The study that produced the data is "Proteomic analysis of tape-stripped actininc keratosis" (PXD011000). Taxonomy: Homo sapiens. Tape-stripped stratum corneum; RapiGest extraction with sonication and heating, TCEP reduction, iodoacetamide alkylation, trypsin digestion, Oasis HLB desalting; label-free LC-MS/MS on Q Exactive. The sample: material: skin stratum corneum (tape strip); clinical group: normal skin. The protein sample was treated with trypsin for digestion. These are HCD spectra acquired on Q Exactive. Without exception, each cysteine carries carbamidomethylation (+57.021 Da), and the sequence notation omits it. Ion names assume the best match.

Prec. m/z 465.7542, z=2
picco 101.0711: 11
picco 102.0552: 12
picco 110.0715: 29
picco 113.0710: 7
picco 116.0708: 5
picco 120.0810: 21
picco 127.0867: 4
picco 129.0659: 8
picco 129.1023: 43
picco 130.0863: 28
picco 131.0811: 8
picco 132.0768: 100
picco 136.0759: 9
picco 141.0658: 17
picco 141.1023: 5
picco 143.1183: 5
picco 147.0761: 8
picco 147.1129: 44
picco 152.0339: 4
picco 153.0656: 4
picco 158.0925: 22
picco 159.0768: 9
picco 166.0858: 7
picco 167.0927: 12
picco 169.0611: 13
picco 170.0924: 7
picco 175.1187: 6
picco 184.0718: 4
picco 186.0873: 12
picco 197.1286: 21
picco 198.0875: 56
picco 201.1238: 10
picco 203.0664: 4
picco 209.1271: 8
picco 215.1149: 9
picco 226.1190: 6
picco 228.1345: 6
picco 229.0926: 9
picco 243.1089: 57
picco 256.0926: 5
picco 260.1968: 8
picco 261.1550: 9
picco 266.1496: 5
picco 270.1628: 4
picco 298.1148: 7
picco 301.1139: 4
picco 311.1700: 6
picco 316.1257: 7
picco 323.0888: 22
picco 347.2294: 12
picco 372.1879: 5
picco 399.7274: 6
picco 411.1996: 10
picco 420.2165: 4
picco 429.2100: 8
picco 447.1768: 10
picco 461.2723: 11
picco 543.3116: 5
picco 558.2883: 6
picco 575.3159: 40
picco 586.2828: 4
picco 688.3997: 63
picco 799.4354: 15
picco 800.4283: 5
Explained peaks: none
Suggested sequence: unidentified
Neutral mass: 929.494 Da